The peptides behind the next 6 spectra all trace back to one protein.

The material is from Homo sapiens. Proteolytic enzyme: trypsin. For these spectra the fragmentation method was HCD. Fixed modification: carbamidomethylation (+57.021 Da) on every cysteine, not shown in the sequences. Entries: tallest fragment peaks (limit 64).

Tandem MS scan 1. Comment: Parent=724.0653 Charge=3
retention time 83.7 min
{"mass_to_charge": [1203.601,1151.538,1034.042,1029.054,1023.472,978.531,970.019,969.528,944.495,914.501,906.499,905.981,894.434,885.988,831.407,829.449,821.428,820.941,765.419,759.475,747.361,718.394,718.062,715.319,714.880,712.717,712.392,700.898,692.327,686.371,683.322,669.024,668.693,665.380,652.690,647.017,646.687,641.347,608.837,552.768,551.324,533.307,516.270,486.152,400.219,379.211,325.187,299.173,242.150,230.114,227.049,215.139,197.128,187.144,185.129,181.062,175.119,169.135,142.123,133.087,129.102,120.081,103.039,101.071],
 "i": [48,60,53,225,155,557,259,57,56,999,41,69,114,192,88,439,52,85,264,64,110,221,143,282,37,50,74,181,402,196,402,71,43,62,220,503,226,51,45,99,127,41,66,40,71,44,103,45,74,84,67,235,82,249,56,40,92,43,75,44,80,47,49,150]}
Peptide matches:
- LTQGLQEALDRADLLKTER - high
Fragment annotation:
mz,ion
101.071,immonium Q
175.119,y1
185.129,int. AL
187.144,a2
197.128,b2-18
215.139,b2
230.114,int. TQ
242.150,int. LQ
299.173,int. QGL
325.187,b3-18
400.219,b4
533.307,y4
551.324,y9^2+
608.837,y10^2+
652.690,y17^3+
665.380,y11^2+
686.371,y18^3+
700.898,y12^2+
718.062,precursor-18^3+
718.394,precursor-17^3+
759.475,y6
765.419,y13^2+
820.941,y14-17^2+
829.449,y14^2+
885.988,y15^2+
905.981,y16-17^2+
914.501,y16^2+
969.528,y17-18^2+
970.019,y17-17^2+
978.531,y17^2+
1029.054,y18^2+

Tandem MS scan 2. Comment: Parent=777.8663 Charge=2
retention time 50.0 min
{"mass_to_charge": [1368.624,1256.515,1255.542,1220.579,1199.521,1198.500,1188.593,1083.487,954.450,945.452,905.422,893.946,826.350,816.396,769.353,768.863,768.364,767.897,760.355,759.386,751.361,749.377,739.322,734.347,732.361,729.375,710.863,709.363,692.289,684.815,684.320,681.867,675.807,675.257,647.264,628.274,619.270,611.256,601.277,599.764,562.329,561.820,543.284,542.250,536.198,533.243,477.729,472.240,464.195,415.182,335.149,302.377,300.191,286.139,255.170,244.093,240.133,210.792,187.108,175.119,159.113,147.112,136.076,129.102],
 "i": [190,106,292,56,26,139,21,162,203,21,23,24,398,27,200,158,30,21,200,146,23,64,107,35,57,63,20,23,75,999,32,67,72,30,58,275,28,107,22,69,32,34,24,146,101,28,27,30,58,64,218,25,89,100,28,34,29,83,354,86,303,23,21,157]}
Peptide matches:
- SVLGDEKSQFECR - high
Fragment annotation:
mz,ion
159.113,a2
175.119,y1
187.108,b2
286.139,int. LGD
300.191,b3
335.149,y2
415.182,int. LGDE
464.195,y3
472.240,b5
477.729,y7^2+
533.243,y8-18^2+
542.250,y8^2+
599.764,y9^2+
601.277,b6
611.256,y4
619.270,y10-18^2+
628.274,y10^2+
675.807,y11-18^2+
684.815,y11^2+
729.375,b7
734.347,y12^2+
739.322,y5
768.863,precursor-18^2+
769.353,precursor-17^2+
816.396,b8
826.350,y6
954.450,y7
1083.487,y8
1198.500,y9
1220.579,b11
1255.542,y10
1368.624,y11

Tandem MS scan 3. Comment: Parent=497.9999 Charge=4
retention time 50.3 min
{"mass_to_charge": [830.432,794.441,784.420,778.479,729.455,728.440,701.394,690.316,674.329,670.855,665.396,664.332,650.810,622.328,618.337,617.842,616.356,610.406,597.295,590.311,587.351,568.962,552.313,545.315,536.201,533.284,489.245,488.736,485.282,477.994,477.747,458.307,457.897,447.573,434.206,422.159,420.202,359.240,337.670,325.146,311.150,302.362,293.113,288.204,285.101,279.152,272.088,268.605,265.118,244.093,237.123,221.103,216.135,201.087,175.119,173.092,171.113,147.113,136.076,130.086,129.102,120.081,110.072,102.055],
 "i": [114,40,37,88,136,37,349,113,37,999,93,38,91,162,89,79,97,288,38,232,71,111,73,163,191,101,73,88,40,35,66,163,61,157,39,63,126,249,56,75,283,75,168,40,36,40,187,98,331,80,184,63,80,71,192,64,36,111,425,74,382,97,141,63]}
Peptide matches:
- M(+15.99)HHNIPHRFNVGLNMR - high
Fragment annotation:
mz,ion
110.072,immonium H
120.081,immonium F
175.119,y1
221.103,b2-64
268.605,b4^2+
285.101,b2
325.146,b5^2+
420.202,y3
422.159,b3
434.206,b10^3+
447.573,y11^3+
533.284,y4
536.201,b4
568.962,y14^3+
590.311,y5
622.328,y10^2+
650.810,b10^2+
670.855,y11^2+
784.420,y13^2+

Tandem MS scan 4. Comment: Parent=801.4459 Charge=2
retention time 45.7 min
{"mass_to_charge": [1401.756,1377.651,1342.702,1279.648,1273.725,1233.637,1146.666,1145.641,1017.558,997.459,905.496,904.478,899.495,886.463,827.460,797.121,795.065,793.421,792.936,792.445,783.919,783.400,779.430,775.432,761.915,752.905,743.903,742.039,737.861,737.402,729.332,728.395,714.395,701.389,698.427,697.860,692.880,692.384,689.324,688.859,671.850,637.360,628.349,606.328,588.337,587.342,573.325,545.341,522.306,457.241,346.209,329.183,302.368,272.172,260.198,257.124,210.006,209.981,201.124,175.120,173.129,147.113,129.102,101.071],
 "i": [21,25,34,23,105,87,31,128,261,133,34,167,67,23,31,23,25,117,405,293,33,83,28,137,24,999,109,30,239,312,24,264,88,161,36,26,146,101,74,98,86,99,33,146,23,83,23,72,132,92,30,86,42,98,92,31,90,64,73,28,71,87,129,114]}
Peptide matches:
- SLQQKLETERELK - high
Fragment annotation:
mz,ion
101.071,immonium Q
129.102,y1-18
147.113,y1
173.129,a2
201.124,b2
257.124,int. QQ
260.198,y2
329.183,b3
457.241,b4
545.341,y4
573.325,y9^2+
628.349,y10-18^2+
637.360,y10^2+
671.850,b11^2+
692.384,y11-18^2+
692.880,y11-17^2+
698.427,b6
701.389,y11^2+
728.395,b12^2+
775.432,y6
792.445,precursor-18^2+
792.936,precursor-17^2+
827.460,b7
886.463,y7-18
904.478,y7
1017.558,y8
1145.641,y9
1273.725,y10
1342.702,b11
1401.756,y11

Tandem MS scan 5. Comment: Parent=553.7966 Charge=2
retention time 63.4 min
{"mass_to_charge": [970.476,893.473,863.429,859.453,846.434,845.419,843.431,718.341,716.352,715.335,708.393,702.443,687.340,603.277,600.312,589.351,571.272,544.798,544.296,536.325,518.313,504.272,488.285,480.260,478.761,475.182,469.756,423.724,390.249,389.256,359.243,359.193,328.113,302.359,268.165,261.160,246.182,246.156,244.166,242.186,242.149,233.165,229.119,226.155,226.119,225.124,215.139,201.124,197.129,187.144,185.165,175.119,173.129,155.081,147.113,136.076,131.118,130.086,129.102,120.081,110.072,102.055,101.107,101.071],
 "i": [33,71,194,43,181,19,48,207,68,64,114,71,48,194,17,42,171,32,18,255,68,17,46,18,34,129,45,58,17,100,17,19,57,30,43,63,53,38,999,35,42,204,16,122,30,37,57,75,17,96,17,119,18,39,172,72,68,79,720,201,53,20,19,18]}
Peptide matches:
- FLKFPDDPK - high
Fragment annotation:
mz,ion
101.107,immonium K
120.081,immonium F
129.102,y1-18
130.086,y1-17
147.113,y1
226.155,y2-18
233.165,a2
242.186,int. LK
244.166,y2
261.160,b2
328.113,int. PDD
359.193,y3
389.256,b3
423.724,y7^2+
475.182,int. FPDD
480.260,y8^2+
518.313,b4-18
536.325,b4
544.798,precursor-18^2+
571.272,y5
718.341,y6
845.419,b7-18
846.434,y7
863.429,b7

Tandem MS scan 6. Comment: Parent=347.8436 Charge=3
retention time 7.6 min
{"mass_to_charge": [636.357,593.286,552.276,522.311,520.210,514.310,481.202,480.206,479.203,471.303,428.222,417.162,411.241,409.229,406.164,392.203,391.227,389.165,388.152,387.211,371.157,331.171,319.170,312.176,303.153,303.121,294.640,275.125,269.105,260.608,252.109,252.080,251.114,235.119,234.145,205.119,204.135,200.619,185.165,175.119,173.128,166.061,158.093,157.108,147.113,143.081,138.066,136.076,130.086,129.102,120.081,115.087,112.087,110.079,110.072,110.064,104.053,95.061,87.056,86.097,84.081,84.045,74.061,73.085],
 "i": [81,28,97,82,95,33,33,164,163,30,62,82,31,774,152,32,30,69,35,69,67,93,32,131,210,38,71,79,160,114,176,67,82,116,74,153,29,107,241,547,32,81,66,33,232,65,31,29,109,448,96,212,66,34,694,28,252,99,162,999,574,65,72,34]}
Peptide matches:
- MHHNIPHR - high
Fragment annotation:
mz,ion
86.097,immonium L/I
87.056,immonium N
104.053,immonium M
110.072,immonium H
112.087,immonium R-17
157.108,y1-18
158.093,y1-17
175.119,y1
205.119,y3^2+
235.119,int. PH
252.109,int. HN
260.608,b4^2+
269.105,b2
275.125,int. HH
312.176,y2
387.211,y6^2+
388.152,b3-18
389.165,int. HHN
392.203,y3-17
406.164,b3
409.229,y3
520.210,b4
522.311,y4
636.357,y5

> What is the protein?
Citron Rho-interacting kinase (CIT, O14578).